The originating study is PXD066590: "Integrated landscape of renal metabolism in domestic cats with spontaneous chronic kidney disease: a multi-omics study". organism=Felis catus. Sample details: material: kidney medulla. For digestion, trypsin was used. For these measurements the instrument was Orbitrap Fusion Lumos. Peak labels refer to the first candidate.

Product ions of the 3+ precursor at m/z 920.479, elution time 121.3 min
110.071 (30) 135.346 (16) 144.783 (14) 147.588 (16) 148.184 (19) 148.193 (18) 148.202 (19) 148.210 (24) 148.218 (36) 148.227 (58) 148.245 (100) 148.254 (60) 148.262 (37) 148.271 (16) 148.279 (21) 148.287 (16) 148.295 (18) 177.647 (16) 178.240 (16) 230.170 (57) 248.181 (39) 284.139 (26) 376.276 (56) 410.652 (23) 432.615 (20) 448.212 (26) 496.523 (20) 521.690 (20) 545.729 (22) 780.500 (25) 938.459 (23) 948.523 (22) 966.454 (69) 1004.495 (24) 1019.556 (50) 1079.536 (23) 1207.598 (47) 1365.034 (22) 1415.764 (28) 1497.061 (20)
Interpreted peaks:
m/z 376.276: y(1) +K(tmt)
m/z 948.523: y(7)
m/z 1019.556: y(8) +A
m/z 1415.764: y(11) +PWI
m/z 966.454: b(6)
m/z 1079.536: b(7) +L
m/z 1207.598: b(8) +Q
m/z 938.459: a(6)
m/z 110.071: immonium H
m/z 230.170: intact tag
Proposed sequence: (tmt)-FTC(cam)EQALQHPWIAGDTALDK(tmt)
Match confidence: 90%
Close rivals: none
Formula: C118[13C]8H193N29[15N]2O36S; Monoisotopic mass: 2758.4154 Da; Bonds covered: 7 of 19; Protein: Protein kinase domain-containing protein (CAMK1, A0ABI7WXR8); Position in protein: 265-284; Order not fixed by the main ion series: F1-A6, P10-I12, G14-D19